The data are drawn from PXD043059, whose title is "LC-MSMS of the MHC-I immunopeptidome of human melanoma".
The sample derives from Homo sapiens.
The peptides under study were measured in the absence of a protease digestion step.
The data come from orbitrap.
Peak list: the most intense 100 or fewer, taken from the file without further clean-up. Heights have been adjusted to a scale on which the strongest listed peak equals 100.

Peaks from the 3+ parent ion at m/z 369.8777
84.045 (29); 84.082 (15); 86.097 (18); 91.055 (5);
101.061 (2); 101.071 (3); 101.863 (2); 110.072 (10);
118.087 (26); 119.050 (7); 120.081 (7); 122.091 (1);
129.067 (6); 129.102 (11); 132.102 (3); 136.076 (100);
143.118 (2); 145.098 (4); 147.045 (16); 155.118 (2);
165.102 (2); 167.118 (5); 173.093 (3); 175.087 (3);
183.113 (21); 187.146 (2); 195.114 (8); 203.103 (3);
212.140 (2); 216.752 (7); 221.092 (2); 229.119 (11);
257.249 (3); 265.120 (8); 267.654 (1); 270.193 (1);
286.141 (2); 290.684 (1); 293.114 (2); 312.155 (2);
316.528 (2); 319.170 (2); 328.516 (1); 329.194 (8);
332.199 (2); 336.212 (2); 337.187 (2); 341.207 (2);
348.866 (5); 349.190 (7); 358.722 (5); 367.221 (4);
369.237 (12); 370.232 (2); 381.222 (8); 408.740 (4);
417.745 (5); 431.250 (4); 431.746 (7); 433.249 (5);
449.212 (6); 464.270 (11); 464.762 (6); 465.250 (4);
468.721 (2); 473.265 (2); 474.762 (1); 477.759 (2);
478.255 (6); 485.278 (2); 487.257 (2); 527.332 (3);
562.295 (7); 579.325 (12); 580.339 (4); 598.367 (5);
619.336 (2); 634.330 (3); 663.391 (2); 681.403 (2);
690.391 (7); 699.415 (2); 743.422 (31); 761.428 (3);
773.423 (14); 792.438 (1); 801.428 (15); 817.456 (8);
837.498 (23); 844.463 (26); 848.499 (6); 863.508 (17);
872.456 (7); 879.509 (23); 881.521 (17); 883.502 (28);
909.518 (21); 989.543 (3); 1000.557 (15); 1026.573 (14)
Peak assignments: y1+ +V = 118.09, b2+ +YE = 293.11, b3+ +R = 449.21, b4+ +L = 562.30, b5+ +K = 690.39, b6+ +A = 761.43, b6++ = 381.22, b7++ +T = 431.75, y2-NH3+ = 229.12, y8-NH3++ = 464.27, b5-NH3++ = 337.19, b6-H2O+ = 743.42, b7-H2O+ = 844.46, b8-NH3++ = 487.26, a2+ = 265.12, int ERLK = 527.33, Imm-E-H2O = 84.05, Imm-K-NH3 = 84.08, Imm-L/I = 86.10, Imm-Q = 101.07, Imm-Y = 136.08
Sequence: YERLKATQV
Posterior probability: 99%
Modifications: none | Backbone bonds with an ion: 7 of 8 | Neutral mass: 1106.611 Da | Order not shown by the fragments: Y1-E2